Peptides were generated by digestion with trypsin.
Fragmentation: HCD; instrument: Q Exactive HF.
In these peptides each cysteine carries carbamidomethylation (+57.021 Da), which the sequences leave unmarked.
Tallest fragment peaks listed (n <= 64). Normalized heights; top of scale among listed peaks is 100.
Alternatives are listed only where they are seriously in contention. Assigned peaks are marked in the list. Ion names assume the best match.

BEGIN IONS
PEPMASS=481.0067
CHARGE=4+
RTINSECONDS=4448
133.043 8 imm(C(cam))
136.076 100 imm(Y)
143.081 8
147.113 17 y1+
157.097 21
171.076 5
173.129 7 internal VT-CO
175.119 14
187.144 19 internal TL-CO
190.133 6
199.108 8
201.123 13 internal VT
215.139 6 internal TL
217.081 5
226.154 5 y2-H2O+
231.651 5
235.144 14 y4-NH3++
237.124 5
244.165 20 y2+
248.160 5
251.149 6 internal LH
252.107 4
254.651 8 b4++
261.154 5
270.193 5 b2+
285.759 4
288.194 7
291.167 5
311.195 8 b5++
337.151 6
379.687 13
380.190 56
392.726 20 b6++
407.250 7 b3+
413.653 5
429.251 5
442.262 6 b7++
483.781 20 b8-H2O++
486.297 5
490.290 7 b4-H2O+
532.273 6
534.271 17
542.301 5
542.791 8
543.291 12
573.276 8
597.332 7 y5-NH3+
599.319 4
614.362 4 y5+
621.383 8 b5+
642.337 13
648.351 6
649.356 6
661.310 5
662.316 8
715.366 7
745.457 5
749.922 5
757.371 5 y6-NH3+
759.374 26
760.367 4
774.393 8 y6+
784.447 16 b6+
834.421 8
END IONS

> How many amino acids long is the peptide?
Residues: 15.

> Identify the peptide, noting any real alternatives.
{"RLHTLYVTYCQNKPK": 0.99}

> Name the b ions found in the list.
b2, b3, b4, b5, b6 and b7.

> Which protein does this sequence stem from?
CRAL-TRIO domain-containing protein (unc-73, O61528), residues 1894 to 1908.